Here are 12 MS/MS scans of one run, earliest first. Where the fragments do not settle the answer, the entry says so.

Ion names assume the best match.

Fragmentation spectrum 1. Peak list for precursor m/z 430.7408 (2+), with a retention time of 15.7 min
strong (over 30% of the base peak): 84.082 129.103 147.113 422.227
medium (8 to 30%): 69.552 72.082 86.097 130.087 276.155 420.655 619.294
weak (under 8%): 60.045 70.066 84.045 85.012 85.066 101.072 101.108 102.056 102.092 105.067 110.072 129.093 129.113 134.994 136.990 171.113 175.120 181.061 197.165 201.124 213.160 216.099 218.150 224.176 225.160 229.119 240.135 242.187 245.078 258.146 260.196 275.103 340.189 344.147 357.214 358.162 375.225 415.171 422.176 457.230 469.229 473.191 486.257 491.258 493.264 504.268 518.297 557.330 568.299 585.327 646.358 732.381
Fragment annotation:
72.082: V immonium
84.045: E-18 immonium
84.082: K-17 immonium
86.097: L/I immonium
101.108: a1
102.056: E immonium
129.103: y1-18
130.087: y1-17
147.113: y1
224.176: b2-18
225.160: b2-17
242.187: b2
258.146: y2-18
276.155: y2
340.189: b3-17
344.147: int DQ[Deamidated]V
357.214: b3
358.162: int LDQ[Deamidated]
375.225: y3
422.227: precursor-17(2+)
457.230: int LDQ[Deamidated]V
469.229: b4-17
473.191: int DQ[Deamidated]VE
486.257: b4
504.268: y4
557.330: a5
568.299: b5-17
585.327: b5
619.294: y5
732.381: y6
Candidates, best first: {"KLDQ[Deamidated]VEK": "99%"}
Matched intensity: 78%
Source protein: ATP synthase peripheral stalk subunit OSCP, mitochondrial (Atp5po, Q9DB20)
Organism: Mus musculus

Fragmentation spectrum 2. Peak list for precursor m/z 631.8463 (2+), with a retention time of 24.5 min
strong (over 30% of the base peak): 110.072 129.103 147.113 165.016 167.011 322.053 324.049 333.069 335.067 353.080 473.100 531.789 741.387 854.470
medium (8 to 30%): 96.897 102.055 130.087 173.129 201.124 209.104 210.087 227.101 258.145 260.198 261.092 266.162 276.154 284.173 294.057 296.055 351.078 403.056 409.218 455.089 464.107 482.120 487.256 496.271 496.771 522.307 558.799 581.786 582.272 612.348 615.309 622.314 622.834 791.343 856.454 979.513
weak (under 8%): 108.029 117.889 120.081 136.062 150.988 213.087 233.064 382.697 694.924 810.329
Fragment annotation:
110.072: H immonium
129.103: y1-18
130.087: y1-17
147.113: y1
173.129: a2
201.124: b2
266.162: y2-18
284.173: y2
409.218: b4
487.256: y8-18(2+)
496.271: y8(2+)
522.307: b5
531.789: y9(2+)
558.799: b10(2+)
612.348: y5
622.834: precursor-18(2+)
741.387: y6
854.470: y7
979.513: b9
Candidates, best first: {"TVAHIQ[Deamidated]TVQHK": "90%", "TVAHIQTVQ[Deamidated]HK": "5%"}
Positional isomers that this scan does not fully resolve.
Matched intensity: 35%
Source protein: Long-chain specific acyl-CoA dehydrogenase, mitochondrial (Acadl, P51174)
Organism: Mus musculus

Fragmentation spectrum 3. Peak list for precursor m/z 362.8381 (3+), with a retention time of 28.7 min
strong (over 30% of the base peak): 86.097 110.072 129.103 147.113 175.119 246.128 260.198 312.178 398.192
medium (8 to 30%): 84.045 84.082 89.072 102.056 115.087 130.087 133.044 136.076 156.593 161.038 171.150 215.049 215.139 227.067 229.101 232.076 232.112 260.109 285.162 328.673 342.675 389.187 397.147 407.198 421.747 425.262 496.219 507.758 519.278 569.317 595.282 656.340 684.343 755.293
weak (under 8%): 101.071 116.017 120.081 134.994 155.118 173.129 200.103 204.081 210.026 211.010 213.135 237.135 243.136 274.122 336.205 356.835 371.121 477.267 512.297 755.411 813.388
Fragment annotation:
84.045: E-18 immonium
86.097: L/I immonium
102.056: E immonium
110.072: H immonium
133.044: a1
156.593: y2(2+)
175.119: y1
213.135: y3(2+)
215.139: int IE-28
243.136: int IE
246.128: a2
274.122: b2
285.162: y5(2+)
312.178: y2
342.675: y6(2+)
356.835: precursor-18(3+)
398.192: y7-18(2+)
407.198: y7(2+)
425.262: y3
512.297: y4
569.317: y5
684.343: y6
813.388: y7
Candidates, best first: {"C[Carbamidomethyl]IEDGSIHR": "99%"}
Matched intensity: 49%
Source protein: Succinate dehydrogenase [ubiquinone] flavoprotein subunit, mitochondrial (Sdha, Q8K2B3)
Organism: Mus musculus

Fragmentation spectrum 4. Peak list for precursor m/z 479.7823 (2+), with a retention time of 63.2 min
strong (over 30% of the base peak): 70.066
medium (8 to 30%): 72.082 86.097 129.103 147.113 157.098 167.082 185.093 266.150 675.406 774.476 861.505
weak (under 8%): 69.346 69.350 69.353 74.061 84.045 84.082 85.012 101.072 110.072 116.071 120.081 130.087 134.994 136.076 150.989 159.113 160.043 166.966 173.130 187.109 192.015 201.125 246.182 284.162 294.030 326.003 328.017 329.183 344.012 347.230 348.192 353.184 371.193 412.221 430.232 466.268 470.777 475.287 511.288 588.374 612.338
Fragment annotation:
70.066: P immonium
72.082: V immonium
74.061: T immonium
84.045: Q-17 immonium
84.082: K-17 immonium
86.097: L/I immonium
101.072: Q immonium
129.103: y1-18
130.087: y1-17
147.113: y1
157.098: a2
159.113: int SV-28
167.082: b2-18
173.130: int SL-28
185.093: b2
187.109: int SV
201.125: int SL
246.182: y2
266.150: b3-18
284.162: b3
329.183: int SLQ
347.230: y3
353.184: b4-18
371.193: b4
430.232: int SLQT
466.268: b5-18
470.777: precursor-18(2+)
475.287: y4
588.374: y5
612.338: b6
675.406: y6
774.476: y7
861.505: y8
Candidates, best first: {"PSVSLQTVK": "99%"}
Matched intensity: 86%
Source protein: Betaine--homocysteine S-methyltransferase 1 (Bhmt, O35490)
Organism: Mus musculus

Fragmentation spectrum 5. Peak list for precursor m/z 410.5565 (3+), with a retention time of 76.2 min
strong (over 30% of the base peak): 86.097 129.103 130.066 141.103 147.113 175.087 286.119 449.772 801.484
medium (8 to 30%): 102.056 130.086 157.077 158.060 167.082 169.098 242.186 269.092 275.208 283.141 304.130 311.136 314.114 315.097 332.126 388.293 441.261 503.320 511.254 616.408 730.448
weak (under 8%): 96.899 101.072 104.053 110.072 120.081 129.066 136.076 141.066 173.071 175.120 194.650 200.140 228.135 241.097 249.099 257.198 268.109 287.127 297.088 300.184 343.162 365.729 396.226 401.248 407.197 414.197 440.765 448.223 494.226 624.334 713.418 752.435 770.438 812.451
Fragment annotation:
86.097: L/I immonium
102.056: a1
129.103: y1-18
130.086: y1-17
141.103: int PA-28
147.113: y1
169.098: int PA
194.650: y3(2+)
200.140: int NL-28
228.135: int NL
242.186: int LK
257.198: y2-18
275.208: y2
283.141: int PAN
300.184: y8(3+)
304.130: a2
314.114: b2-18
332.126: b2
343.162: int NLD
365.729: y6(2+)
388.293: y3
396.226: int PANL
401.248: y7(2+)
414.197: int ANLD
440.765: y8-18(2+)
441.261: y8-17(2+)
449.772: y8(2+)
503.320: y4
511.254: int PANLD
616.408: y5
624.334: int PANLDL
713.418: y6-17
730.448: y6
801.484: y7
Candidates, best first: {"EW[Oxidation]PANLDLKK": "75%"}

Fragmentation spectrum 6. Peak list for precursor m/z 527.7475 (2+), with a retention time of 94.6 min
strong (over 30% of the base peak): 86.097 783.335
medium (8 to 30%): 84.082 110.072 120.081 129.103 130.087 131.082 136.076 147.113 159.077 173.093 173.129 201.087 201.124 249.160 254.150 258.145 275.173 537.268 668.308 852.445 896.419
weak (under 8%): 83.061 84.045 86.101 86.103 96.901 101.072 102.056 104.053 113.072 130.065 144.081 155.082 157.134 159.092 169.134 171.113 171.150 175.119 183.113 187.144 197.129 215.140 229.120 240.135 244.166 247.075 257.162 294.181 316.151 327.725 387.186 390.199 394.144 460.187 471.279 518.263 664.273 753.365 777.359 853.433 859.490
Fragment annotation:
84.045: Q-17 immonium
84.082: K-17 immonium
86.097: L/I immonium
101.072: Q immonium
104.053: M immonium
120.081: F immonium
129.103: y1-18
130.087: y1-17
131.082: a2
147.113: y1
159.077: b2
173.129: int SL-28
183.113: int SL-18
201.124: int SL
229.120: int LD
244.166: a3
247.075: int DM
254.150: b3-18
257.162: y2-18
258.145: y2-17
275.173: y2
316.151: int SLD
387.186: b4
390.199: y3
394.144: int DMF
537.268: y4
668.308: y5
783.335: y6
896.419: y7
Candidates, best first: {"ASLDMFN[Deamidated]QK": "99%"}
Matched intensity: 69%
Source protein: Hydroxymethylglutaryl-CoA synthase, mitochondrial (Hmgcs2, P54869)
Organism: Mus musculus

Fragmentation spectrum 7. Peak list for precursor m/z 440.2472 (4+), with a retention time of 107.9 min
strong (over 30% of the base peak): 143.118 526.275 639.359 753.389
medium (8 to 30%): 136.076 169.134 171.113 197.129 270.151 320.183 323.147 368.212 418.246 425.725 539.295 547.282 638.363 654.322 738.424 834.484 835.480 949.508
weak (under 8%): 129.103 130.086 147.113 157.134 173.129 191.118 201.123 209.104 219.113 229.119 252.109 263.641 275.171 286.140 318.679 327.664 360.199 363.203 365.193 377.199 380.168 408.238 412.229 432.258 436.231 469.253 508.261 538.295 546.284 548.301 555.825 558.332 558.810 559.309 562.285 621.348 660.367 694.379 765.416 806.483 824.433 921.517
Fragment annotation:
129.103: y1-18
130.086: y1-17
143.118: a2
147.113: y1
169.134: int VP-28
171.113: b2
197.129: int VP
201.123: int LD-28
209.104: int HA
229.119: int LD
252.109: int GGH
263.641: y6(2+)
275.171: y3
286.140: b3
320.183: y7(2+)
323.147: int GGHA
365.193: int IGGH
412.229: y4
418.246: y9(2+)
469.253: y5
526.275: y6
539.295: int PARVN[Deamidated]
638.363: int PARVN[Deamidated]V
639.359: y7
738.424: y8
824.433: b8
835.480: y9
Candidates, best first: {"GLDPARVN[Deamidated]VPVIGGHAGK": "90%"}
Matched intensity: 62%
Source protein: Malate dehydrogenase, mitochondrial (Mdh2, P08249)
Organism: Mus musculus

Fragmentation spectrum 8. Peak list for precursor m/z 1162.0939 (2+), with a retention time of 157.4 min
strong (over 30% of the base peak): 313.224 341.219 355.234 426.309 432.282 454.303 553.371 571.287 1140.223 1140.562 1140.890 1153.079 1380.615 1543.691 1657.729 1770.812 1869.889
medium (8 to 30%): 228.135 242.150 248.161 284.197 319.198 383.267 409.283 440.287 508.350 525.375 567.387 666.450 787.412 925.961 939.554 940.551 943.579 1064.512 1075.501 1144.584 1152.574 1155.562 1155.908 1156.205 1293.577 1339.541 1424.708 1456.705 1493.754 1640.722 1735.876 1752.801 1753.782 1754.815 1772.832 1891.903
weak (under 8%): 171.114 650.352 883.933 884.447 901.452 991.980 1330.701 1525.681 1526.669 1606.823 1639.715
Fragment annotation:
171.114: b2
228.135: b3
242.150: int AGL
248.161: y2
284.197: int GLL
313.224: a4
319.198: y3
341.219: b4
355.234: int AGLL
383.267: int GLLV
426.309: a5
432.282: y4
440.287: int LVLN
454.303: b5
525.375: a6
553.371: b6
650.352: y5
666.450: b7
787.412: y6
901.452: y7
991.980: y16(2+)
1064.512: y8
1153.079: precursor-18(2+)
1293.577: y10
1380.615: y11
1525.681: y12-18
1526.669: y12-17
1543.691: y12
1639.715: y13-18
1657.729: y13
1752.801: y14-18
1753.782: y14-17
1770.812: y14
1869.889: y15
1891.903: b16
Candidates, best first: {"VAGLLVLNYSNDYNHW[Dioxidation]LATK": "90%"}
Matched intensity: 63%
Source protein: Carbamoyl-phosphate synthase [ammonia], mitochondrial (Cps1, Q8C196)
Organism: Mus musculus

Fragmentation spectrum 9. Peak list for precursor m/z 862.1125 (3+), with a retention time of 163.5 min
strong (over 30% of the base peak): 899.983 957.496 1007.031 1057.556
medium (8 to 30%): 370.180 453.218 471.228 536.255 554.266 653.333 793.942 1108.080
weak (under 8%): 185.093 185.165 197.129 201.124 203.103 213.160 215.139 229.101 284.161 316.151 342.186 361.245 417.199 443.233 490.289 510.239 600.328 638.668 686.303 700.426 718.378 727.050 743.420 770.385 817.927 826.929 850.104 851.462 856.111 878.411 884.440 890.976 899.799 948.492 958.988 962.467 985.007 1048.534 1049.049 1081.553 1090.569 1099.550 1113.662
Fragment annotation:
185.093: int TT-18
197.129: int LT-18
201.124: int TV
203.103: int TT
215.139: int LT
229.101: a2
316.151: int TVD
342.186: a3
361.245: y3
370.180: b3
417.199: int TTVD
443.233: a4
453.218: b4-18
471.228: b4
490.289: y4
554.266: b5-18
653.333: b6-18
700.426: y6
743.420: y13(2+)
793.942: y14(2+)
851.462: y15(2+)
856.111: precursor-18(3+)
890.976: y16-18(2+)
899.983: y16(2+)
948.492: y17-18(2+)
957.496: y17(2+)
1007.031: y18(2+)
1049.049: y19-17(2+)
1057.556: y19(2+)
1108.080: y20(2+)
1113.662: y9
Candidates, best first: {"C[Pyro-carbamidomethyl]LLTTVDPDTGISDRKEPLETLK": "70%"}

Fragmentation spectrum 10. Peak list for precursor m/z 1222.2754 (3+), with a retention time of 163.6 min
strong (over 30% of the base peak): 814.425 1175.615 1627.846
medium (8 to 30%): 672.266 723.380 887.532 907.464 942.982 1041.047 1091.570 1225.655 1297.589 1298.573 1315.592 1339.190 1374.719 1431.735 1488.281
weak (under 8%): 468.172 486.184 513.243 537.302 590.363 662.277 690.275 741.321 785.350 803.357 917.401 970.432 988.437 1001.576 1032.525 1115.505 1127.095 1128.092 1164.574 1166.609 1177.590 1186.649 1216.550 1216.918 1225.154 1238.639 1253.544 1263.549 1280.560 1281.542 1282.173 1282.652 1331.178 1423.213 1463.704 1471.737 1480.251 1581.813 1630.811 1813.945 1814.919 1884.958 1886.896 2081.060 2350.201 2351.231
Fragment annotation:
486.184: b5-18
537.302: int PATPVA
590.363: y5
662.277: a6
672.266: b6-18
690.275: b6
785.350: b7-18
803.357: b7
814.425: y15(2+)
887.532: y8
907.464: y16(2+)
917.401: b8
942.982: y17(2+)
970.432: b9-18
988.437: b9
1001.576: y9
1032.525: y19-17(2+)
1041.047: y19(2+)
1091.570: y20(2+)
1127.095: y21(2+)
1166.609: y22-18(2+)
1175.615: y22(2+)
1186.649: y11
1225.154: y23(2+)
1225.655: y23(2+) isotope
1282.173: y24(2+)
1297.589: b12-18
1298.573: b12-17
1315.592: b12
1339.190: y25(2+)
1374.719: y26(2+)
1423.213: y27-17(2+)
1431.735: y27(2+)
1488.281: y28(2+)
1627.846: y15
1884.958: y17
2081.060: y19
2350.201: y22
Candidates, best first: {"EATSDWLNANNVPATPVAWPSQEGQNPSLSSIRK": "99%"}
Matched intensity: 83%
Source protein: Carbamoyl-phosphate synthase [ammonia], mitochondrial (Cps1, Q8C196)
Organism: Mus musculus

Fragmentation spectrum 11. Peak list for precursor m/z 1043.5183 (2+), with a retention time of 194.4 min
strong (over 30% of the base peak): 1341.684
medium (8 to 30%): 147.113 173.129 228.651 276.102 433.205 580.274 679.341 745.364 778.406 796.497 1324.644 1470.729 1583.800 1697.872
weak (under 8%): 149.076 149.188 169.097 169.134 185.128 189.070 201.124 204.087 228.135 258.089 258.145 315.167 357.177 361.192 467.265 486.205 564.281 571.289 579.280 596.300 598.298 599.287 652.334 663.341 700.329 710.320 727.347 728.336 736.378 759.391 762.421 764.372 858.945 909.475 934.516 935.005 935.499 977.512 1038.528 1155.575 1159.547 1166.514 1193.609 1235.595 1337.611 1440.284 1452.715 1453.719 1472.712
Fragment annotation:
147.113: y1
173.129: int SL-28
189.070: b2
201.124: int SL
228.135: int LN
258.089: b3-18
276.102: b3
315.167: int SLN
357.177: int NLE
433.205: y4
486.205: b5-17
564.281: int PD[Dehydrated]NVGV
580.274: y5
598.298: b6-18
599.287: b6-17
679.341: y6
727.347: b7-18
728.336: b7-17
745.364: b7
778.406: y7
1324.644: y13-17
1341.684: y13
1452.715: y14-18
1470.729: y14
1583.800: y15
1697.872: y16
Candidates, best first: {"GMSLNLEPD[Dehydrated]NVGVVVFGNDK": "85%"}
Matched intensity: 69%
Source protein: ATP synthase F(1) complex subunit alpha, mitochondrial (Atp5f1a, Q03265)
Organism: Mus musculus

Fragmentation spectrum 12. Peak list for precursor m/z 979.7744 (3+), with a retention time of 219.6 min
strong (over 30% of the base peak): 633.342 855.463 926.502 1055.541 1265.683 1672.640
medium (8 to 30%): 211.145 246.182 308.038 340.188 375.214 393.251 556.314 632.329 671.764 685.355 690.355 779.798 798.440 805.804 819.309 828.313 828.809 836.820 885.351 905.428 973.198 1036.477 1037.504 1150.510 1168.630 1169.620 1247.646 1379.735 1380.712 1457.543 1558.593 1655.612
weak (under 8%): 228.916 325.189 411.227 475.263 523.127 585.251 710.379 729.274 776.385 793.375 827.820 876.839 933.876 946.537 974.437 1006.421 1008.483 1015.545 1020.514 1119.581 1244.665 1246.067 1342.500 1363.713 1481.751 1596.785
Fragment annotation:
211.145: int PL
246.182: y2
325.189: int NPL
340.188: int PLE
375.214: b3
393.251: y3
411.227: int PLEA
556.314: y4
632.329: b5
633.342: y11(2+)
671.764: b11(2+)
685.355: y5
690.355: y12(2+)
729.274: b12(2+)
776.385: b7
779.798: b13(2+)
798.440: y6
827.820: b14-18(2+)
828.313: b14-17(2+)
828.809: b14-17(2+) isotope
836.820: b14(2+)
855.463: y7
876.839: b15-17(2+)
885.351: b15(2+)
905.428: b8
926.502: y8
1006.421: b17(2+)
1055.541: y9
1168.630: y10
1247.646: y11-18
1265.683: y11
1379.735: y12
1457.543: b12
1558.593: b13
1655.612: b14-17
1672.640: b14
Candidates, best first: {"AFRAWGSEM[Dioxidation]NC[Carbamidomethyl]DTNPLEAGLEYFVK": "30%"}

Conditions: Derived from Mus musculus. Proteins extracted in 4% SDS, acetone precipitated, reduced/alkylated, LysC/trypsin digested, SDB-RPS StageTip desalted; Easy nLC 1000 with 50 cm C18 column, 240 min gradient, Q Exactive Plus DDA top10 HCD; MaxQuant LFQ. Sample conditions: material: primary hepatocytes; genotype: liver-specific Cluh knockout. The digest was prepared with trypsin. The spectra were recorded with HCD fragmentation.